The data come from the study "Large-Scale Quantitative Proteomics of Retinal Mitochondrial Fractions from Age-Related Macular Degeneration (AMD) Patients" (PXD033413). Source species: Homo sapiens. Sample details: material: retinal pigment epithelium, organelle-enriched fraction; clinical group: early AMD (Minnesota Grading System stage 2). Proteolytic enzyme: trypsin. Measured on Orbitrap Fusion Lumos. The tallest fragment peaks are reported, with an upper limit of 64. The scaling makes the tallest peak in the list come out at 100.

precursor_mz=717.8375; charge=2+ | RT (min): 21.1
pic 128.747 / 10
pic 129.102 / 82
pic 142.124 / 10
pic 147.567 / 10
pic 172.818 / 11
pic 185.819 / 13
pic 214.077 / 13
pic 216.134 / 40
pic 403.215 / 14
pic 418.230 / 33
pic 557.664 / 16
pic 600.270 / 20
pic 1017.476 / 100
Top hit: KSSWQGENQSQR
How sure: possible
Not ruled out: none found
Measured neutral mass: 1433.660 Da
Fragment annotation: 216.134: b2, 600.270: b5-NH3